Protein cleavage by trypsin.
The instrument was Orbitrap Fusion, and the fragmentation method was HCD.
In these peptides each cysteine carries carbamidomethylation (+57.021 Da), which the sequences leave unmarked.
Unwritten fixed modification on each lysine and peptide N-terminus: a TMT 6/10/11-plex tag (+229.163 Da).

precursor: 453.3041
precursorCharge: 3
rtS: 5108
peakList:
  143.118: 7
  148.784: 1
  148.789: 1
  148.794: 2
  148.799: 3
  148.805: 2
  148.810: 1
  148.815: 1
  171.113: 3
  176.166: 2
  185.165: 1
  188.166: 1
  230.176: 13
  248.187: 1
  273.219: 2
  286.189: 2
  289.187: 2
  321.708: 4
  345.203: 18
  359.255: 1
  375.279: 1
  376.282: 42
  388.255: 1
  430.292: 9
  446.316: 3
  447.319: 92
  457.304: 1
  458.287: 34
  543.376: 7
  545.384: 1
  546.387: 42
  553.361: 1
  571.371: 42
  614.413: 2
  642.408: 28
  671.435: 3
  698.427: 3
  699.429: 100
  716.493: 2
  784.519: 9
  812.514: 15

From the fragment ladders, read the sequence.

Precursor m/z 453.3041 at 3+ works out to 1356.890 Da neutral mass.

The y series goes from the C-terminus, and its starting value is water plus a proton (19.018):
y1 376.282: +357.264 = K(+229.16)
y2 447.319: +71.037 = A
y3 546.387: +99.068 = V
y5 716.493: +170.106 = perhaps A + V, or G + L/I (order unknown)
Mass difference, last y ion to MH+: 641.40 = an unresolved gap

Beginning at a proton (1.007), read the b ions from the N-terminus:
b1 345.203: +344.196 = D with the terminal +229.16
b2 458.287: +113.084 = L/I
b3 571.371: +113.084 = L/I
b4 642.408: +71.037 = A
b5 699.429: +57.021 = G
b6 812.514: +113.085 = L/I
Last b ion to MH+ minus water: 527.37 = an unresolved gap

The spectrum is assigned to DLLAGIVAK, calculated mass 1356.875 Da. Telling L from I takes more than these masses.

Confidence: high
Peak assignments:
b5: 699.429
y2: 447.319
y1: 376.282
y3: 546.387
b3: 571.371
b2: 458.287
b4: 642.408
b1: 345.203
b6: 812.514
a2: 430.292
a6: 784.519
internal GI-CO: 143.118
a3: 543.376
a5: 671.435
internal GI: 171.113
a4: 614.413
y5: 716.493
b3-H2O: 553.361
y1-NH3: 359.255